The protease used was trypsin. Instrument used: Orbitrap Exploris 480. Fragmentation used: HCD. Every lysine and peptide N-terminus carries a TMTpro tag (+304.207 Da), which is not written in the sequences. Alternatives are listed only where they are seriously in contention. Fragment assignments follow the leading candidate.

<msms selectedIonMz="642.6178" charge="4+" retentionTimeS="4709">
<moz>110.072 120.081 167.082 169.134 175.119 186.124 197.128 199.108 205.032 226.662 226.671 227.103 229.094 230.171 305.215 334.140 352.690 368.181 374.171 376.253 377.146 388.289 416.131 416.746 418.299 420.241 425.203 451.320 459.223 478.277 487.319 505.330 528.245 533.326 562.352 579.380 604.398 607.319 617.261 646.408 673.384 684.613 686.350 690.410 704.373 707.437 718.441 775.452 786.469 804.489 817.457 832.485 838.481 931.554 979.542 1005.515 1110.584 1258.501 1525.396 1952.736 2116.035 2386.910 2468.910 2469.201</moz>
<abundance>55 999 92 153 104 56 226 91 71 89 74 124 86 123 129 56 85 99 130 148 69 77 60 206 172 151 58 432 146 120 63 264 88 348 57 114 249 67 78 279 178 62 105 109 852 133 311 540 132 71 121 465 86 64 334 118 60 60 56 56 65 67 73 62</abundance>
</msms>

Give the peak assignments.
y1 (451.32); y2 (579.38); y3 (707.44); y4 (838.48); b1 (418.30); b2 (505.33); b3 (604.40); b4 (718.44); b5 (832.49); b6 (931.55); y2-NH3 (562.35); y3-NH3 (690.41); b2-H2O (487.32); a5 (804.49); int(FDN) (377.15); int(PVFD) (459.22); int(PVFDNL) (686.35); immonium F (120.08); tag ion (305.22)

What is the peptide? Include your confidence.
- ISVNNVLPVFDNLMQQK (prob. 99%)

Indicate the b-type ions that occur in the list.
b1, b2, b3, b4, b5 and b6.